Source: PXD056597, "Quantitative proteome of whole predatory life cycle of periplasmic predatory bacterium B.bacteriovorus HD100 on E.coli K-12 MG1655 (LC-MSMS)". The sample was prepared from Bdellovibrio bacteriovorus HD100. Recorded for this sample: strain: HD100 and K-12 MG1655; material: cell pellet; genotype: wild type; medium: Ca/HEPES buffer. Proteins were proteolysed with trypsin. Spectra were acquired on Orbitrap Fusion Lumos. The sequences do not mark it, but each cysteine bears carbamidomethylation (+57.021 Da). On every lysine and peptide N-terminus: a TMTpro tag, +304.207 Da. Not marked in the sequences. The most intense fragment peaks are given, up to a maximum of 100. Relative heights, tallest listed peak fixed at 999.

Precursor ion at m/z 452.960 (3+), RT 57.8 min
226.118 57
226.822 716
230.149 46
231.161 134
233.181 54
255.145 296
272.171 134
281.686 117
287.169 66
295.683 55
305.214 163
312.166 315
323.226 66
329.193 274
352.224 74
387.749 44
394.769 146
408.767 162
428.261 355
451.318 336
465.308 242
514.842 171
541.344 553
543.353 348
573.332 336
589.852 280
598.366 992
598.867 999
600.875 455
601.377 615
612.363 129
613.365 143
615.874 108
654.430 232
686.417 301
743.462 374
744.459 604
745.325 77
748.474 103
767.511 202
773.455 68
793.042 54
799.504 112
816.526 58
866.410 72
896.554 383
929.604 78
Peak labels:
m/z 272.171: y2+ +PR
m/z 329.193: y3+ +G
m/z 428.261: y4+ +V
m/z 541.344: y5+ +L
m/z 654.430: y6+ +I
m/z 767.511: y7+ +L
m/z 896.554: y8+ +E
m/z 231.161: b1++ +R
m/z 295.683: b2++ +E
m/z 352.224: b3++ +L
m/z 816.526: b4+ +I
m/z 408.767: b4++
m/z 929.604: b5+ +L
m/z 465.308: b5++
m/z 514.842: b6++ +V
m/z 543.353: b7++ +G
m/z 255.145: y2-NH3+
m/z 312.166: y3-NH3+
m/z 573.332: b2-NH3+
m/z 287.169: b2-NH3++
m/z 686.417: b3-NH3+
m/z 799.504: b4-NH3+
m/z 305.214: intact tag
Potential peptides:
1) RELILVGPR	almost certain
Mods: only the fixed ones | Theoretical neutral mass: 1355.8574 Da | Share of listed intensity explained: 43% | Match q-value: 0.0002 | Organism: Bdellovibrio bacteriovorus | Precursor neutral mass: 1355.858 Da